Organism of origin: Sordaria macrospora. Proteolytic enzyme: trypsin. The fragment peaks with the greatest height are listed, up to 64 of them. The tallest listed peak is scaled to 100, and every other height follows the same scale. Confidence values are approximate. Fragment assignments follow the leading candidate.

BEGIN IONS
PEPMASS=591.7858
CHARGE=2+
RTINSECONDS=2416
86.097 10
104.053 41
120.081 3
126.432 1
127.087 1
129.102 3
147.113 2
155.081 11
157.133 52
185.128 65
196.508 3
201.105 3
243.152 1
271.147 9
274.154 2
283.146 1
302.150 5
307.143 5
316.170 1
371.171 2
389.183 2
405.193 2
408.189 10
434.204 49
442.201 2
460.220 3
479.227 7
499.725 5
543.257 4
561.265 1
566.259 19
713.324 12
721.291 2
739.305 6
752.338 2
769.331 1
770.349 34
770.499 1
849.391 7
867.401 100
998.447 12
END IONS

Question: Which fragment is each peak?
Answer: 147.11 y1, 307.14 y2, 408.19 y3, 479.23 y4, 566.26 y5, 713.32 y6, 770.35 y7, 867.40 y8, 434.20 y8(2+), 998.45 y9, 499.73 y9(2+), 185.13 b2, 316.17 b3, 129.10 y1-18, 752.34 y7-18, 849.39 y8-18, 157.13 a2, 127.09 internal PG-28, 155.08 internal PG, 302.15 internal PGF, 389.18 internal PGFS, 460.22 internal PGFSA, 561.27 internal PGFSAT, 86.10 Imm-L/I, 104.05 Imm-M, 120.08 Imm-F

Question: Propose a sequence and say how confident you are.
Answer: AIMPGFSATC[Carbamidomethyl]K, 99%